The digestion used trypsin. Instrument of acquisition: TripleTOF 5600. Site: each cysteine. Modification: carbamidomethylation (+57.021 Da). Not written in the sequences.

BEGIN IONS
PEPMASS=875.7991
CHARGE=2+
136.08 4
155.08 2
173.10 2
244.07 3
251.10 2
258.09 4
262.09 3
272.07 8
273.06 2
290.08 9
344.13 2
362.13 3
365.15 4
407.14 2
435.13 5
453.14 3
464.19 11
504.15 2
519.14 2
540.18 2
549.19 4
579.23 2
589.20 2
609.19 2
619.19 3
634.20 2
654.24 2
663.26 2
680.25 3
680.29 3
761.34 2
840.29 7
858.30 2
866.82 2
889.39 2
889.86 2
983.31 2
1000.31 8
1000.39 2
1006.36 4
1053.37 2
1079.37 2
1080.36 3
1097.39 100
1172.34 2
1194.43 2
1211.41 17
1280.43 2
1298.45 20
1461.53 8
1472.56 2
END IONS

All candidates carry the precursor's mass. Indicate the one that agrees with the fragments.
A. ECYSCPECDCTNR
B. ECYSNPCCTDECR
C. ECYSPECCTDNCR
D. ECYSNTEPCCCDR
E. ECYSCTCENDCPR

B. Matched b and y ions by option: 6 for A, 12 for B, 6 for C, 8 for D and 6 for E.

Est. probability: 99%
Annotation: 136.08 (Imm-Y); 258.09 (internal PC); 262.09 (a2); 272.07 (b2-H2O); 290.08 (b2); 365.15 (internal YSN); 435.13 (b3-H2O); 453.14 (b3); 464.19 (y3); 540.18 (b4); 549.19 (y8 2+); 579.23 (y4); 840.29 (y6); 983.31 (y7-NH3); 1000.31 (y7); 1079.37 (y8-H2O); 1080.36 (y8-NH3); 1097.39 (y8); 1211.41 (y9); 1280.43 (y10-H2O); 1298.45 (y10); 1461.53 (y11)